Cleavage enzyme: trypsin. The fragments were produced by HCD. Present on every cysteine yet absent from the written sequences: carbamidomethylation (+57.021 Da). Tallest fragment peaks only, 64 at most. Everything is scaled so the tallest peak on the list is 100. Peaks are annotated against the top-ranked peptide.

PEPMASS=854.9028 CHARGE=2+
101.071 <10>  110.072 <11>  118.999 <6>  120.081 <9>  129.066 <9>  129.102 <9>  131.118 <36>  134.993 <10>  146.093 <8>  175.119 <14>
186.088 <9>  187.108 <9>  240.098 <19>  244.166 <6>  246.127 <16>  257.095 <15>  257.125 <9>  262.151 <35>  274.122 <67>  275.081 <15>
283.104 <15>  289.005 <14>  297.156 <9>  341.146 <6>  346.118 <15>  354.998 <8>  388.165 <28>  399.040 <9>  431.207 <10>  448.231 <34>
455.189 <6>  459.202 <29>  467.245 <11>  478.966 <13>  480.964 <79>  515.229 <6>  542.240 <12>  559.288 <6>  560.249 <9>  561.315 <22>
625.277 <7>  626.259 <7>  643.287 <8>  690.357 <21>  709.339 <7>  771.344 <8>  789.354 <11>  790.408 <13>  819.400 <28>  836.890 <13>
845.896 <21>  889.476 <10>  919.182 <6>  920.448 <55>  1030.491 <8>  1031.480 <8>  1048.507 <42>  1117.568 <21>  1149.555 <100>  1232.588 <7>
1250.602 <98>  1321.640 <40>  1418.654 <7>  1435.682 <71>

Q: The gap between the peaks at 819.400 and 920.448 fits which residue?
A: Gap: 101.048 | Match: threonine (T) | Residue mass: 101.048

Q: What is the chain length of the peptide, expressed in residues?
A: Length: 14 residues.

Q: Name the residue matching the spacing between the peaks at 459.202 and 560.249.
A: With a residue mass of 101.048, threonine (T) matches the gap of 101.047.

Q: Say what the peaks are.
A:
101.071  imm. Q
175.119  y1
186.088  internal-NA
246.127  a2
262.151  y2
274.122  b2
275.081  internal-CN
346.118  internal-CNA
388.165  b3
431.207  y3-NH3
448.231  y3
459.202  b4
542.240  b5-H2O
560.249  b5
561.315  y4
643.287  b6-H2O
690.357  y5
709.339  y12-H2O²⁺
771.344  b7-H2O
789.354  b7
819.400  y6
845.896  precursor-H2O²⁺
920.448  y7
1030.491  y8-H2O
1031.480  y8-NH3
1048.507  y8
1149.555  y9
1232.588  y10-H2O
1250.602  y10
1321.640  y11
1418.654  y12-NH3
1435.682  y12

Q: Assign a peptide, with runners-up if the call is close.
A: LCNATTQTEELWSR (prob. 0.99)

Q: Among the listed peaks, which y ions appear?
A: y1, y2, y3, y4, y5, y6, y7, y8, y9, y10, y11 and y12.